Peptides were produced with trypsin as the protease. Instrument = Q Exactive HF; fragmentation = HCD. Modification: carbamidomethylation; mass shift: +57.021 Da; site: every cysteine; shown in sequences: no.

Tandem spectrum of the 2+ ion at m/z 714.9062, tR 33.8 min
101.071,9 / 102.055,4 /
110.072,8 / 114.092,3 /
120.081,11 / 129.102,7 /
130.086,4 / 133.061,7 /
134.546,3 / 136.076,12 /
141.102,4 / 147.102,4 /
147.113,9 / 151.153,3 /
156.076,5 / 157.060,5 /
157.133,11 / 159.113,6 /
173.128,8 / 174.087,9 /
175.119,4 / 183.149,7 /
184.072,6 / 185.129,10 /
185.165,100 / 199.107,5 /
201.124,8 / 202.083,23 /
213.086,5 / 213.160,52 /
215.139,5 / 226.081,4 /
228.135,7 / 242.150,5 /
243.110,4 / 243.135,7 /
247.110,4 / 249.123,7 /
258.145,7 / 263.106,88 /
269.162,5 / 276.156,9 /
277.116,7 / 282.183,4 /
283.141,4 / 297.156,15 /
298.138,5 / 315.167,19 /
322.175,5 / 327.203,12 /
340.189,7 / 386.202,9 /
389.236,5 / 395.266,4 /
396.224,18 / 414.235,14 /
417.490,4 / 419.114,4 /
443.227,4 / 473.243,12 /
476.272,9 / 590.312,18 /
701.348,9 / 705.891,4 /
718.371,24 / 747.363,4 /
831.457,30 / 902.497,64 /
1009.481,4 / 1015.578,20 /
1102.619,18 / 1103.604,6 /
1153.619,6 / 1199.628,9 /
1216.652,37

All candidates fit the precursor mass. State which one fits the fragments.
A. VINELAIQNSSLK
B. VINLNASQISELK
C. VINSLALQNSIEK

Final answer: C, VINSLALQNSIEK.

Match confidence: 99%
Peaks accounted for:
101.071 → imm Q
102.055 → imm E
129.102 → y1-H2O
130.086 → y1-NH3
147.113 → y1
157.133 → LA-CO internal
173.128 → SL-CO internal
174.087 → NS-CO internal
184.072 → NS-H2O internal
185.129 → LA internal
185.165 → a2
201.124 → SL internal
202.083 → NS internal
213.160 → b2
215.139 → IE-CO internal
228.135 → IN internal
242.150 → LQ internal
243.110 → QN internal
243.135 → IE internal
258.145 → y2-H2O
276.156 → y2
297.156 → INS-H2O internal
315.167 → INS internal
327.203 → b3
386.202 → NSLA internal
389.236 → y3
396.224 → b4-H2O
414.235 → b4
443.227 → LQNS internal
476.272 → y4
590.312 → y5
701.348 → y6-NH3
718.371 → y6
831.457 → y7
902.497 → y8
1015.578 → y9
1102.619 → y10
1199.628 → y11-NH3
1216.652 → y11